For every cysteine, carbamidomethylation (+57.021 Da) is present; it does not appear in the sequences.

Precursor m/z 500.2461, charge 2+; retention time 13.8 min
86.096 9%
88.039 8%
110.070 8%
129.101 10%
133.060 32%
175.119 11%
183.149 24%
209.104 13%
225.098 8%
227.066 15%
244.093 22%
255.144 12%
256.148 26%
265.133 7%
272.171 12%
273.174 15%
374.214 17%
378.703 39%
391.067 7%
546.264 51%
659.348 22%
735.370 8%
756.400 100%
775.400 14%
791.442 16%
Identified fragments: y1 +R = 175.119, y3 +AQ = 374.214, y5 +GD = 546.264, y6 +I = 659.348, y7 +P = 756.400, y7(2+) = 378.703, b2 +DQ = 244.093, b2-NH3 = 227.066, a1 = 88.039, imm. L/I = 86.096
Suggested sequence: DQPIGDAQR 99%
Mods: none
Precursor error: -0.5 ppm
Matched intensity: 58%
Bonds covered: 5 of 8
Observed mass: 998.478 Da

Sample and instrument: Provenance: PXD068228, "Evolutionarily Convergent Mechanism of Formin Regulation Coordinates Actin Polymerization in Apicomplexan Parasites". In terms of species, the sample is from Toxoplasma gondii ME49. Digestion enzyme: trypsin. These spectra were measured on Orbitrap Eclipse.